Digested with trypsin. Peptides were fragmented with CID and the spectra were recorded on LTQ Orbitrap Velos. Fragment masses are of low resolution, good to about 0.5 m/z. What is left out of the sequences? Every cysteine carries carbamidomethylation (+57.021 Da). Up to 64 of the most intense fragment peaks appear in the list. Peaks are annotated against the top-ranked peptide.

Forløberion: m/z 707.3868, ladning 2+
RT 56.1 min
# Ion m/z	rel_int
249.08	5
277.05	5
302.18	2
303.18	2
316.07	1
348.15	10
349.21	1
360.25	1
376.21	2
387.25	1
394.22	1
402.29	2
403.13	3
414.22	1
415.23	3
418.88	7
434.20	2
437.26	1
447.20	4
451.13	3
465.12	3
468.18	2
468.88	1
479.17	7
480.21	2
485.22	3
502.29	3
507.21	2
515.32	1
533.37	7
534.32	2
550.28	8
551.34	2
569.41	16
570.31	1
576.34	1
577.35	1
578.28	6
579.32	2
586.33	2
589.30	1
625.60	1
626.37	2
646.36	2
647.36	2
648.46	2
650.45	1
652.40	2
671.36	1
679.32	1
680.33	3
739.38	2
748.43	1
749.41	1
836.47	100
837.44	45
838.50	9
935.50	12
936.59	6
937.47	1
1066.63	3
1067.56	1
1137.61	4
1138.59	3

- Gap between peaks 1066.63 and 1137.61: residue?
  A residue mass of 71.04, that of alanine (A), matches the observed gap of 70.98.

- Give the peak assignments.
  m/z 249.08: a2
m/z 277.05: b2
m/z 348.15: b3
m/z 418.88: y8^2
m/z 451.13: a4
m/z 468.18: y9^2
m/z 479.17: b4
m/z 480.21: b4 M+1
m/z 550.28: a5
m/z 569.41: y11^2
m/z 578.28: b5
m/z 579.32: b5 M+1
m/z 647.36: a6
m/z 739.38: y7
m/z 836.47: y8
m/z 837.44: y8 M+1
m/z 935.50: y9
m/z 936.59: y9 M+1
m/z 1066.63: y10
m/z 1067.56: y10 M+1
m/z 1137.61: y11
m/z 1138.59: y11 M+1

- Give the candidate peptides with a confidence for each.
  YLAMVPSHAVVAR (99%)

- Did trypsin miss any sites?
  The peptide contains none.